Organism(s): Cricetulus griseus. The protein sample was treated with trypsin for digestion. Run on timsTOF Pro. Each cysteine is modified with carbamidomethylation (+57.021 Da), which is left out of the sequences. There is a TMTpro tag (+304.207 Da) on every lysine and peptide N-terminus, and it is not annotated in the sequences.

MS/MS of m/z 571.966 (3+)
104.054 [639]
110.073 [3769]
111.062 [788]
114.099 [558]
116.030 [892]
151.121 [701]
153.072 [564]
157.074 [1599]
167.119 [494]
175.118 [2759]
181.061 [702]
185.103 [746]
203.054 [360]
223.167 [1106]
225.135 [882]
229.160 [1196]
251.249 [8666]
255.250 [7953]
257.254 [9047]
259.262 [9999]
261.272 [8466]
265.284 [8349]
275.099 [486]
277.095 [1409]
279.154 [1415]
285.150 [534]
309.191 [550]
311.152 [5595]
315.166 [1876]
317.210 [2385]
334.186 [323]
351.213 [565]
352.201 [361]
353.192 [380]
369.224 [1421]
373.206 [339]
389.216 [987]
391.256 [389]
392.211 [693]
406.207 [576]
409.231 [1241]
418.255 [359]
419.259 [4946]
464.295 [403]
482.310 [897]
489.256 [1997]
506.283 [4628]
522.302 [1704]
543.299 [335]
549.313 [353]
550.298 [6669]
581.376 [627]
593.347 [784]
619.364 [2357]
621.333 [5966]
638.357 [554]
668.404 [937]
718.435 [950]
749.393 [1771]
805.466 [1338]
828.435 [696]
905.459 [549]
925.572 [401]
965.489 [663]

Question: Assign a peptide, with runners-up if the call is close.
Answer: NMAQCSVLPPRH
Match confidence: 99%
Runners-up: none close

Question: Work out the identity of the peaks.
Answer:
104.05 imm M
110.07 imm H
351.21 PPR internal
409.23 y3
419.26 b1
464.30 LPPR internal
489.26 y4-NH3
506.28 y4
522.30 a2
550.30 b2
619.36 y5
621.33 b3
718.44 y6
749.39 b4
805.47 y7
965.49 y8

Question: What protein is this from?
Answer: S-methyl-5'-thioadenosine phosphorylase (Mtap, A0A8C2MQT0), residues 272 to 283; number of other genes with the same peptide: 1.